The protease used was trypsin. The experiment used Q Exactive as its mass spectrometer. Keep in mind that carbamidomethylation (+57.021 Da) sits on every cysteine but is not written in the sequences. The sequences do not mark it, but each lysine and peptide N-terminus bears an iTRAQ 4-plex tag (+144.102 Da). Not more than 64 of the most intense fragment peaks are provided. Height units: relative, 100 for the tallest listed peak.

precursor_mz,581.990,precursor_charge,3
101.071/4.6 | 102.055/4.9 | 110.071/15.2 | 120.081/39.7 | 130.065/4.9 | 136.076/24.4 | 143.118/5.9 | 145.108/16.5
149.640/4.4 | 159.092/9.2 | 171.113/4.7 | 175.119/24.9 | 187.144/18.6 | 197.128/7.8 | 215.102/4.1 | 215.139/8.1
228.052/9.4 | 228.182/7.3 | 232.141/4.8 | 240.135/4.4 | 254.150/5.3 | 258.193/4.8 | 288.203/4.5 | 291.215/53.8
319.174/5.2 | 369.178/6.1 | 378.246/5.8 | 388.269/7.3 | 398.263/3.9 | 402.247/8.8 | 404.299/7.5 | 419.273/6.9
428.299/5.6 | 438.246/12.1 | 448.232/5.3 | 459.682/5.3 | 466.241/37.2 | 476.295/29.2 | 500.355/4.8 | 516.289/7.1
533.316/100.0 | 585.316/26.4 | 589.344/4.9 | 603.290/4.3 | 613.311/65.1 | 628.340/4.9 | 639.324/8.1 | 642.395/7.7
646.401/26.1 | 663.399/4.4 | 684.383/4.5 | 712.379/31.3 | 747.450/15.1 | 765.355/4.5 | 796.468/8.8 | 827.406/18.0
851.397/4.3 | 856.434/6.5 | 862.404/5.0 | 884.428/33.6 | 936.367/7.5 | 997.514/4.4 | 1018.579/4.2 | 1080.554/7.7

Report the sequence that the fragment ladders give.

Precursor neutral mass is 1742.948 Da (m/z 581.990, charge state 3+).

y series, read from the C-terminus, starting from water plus a proton (19.018):
y1 291.215: +272.197 = K(+144.10)
y2 419.273: +128.058 = Q
y3 476.295: +57.022 = G
y4 533.316: +57.021 = G
y5 646.401: +113.085 = L/I
y6 747.450: +101.049 = T
From: last y ion; to: whole peptide (MH+); difference: 996.51 = an unresolved gap

Starting from a proton (1.007), the b series reads from the N-terminus:
b1 232.141: +231.134 = S with the terminal +144.10
b2 319.174: +87.033 = S
b3 466.241: +147.067 = F
b4 613.311: +147.070 = F
b5 712.379: +99.068 = V
b6 827.406: +115.027 = a gap consistent with D
b7 884.428: +57.022 = G
b8 997.514: +113.086 = L/I

From these steps alone: SSFFV[115.027]GLTLGGQK. Any L could be I.

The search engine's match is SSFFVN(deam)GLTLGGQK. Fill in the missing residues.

Gap 115.027 -> N(deam) (115.027)
Peptide mass: 1742.945 Da (calculated).

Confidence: 99%
Ions assigned: 101.071 imm(Q), 120.081 imm(F), 143.118 internal GL-CO, 145.108 tag ion, 171.113 internal GL, 187.144 internal LT-CO, 197.128 internal LT-H2O, 215.102 internal VN(deam), 215.139 internal LT, 232.141 b1, 291.215 y1, 319.174 b2, 402.247 y2-NH3, 419.273 y2, 438.246 a3, 448.232 b3-H2O, 466.241 b3, 476.295 y3, 516.289 y4-NH3, 533.316 y4, 585.316 a4, 613.311 b4, 646.401 y5, 684.383 a5, 712.379 b5, 747.450 y6, 827.406 b6, 856.434 a7, 884.428 b7, 997.514 b8, 1080.554 b9-H2O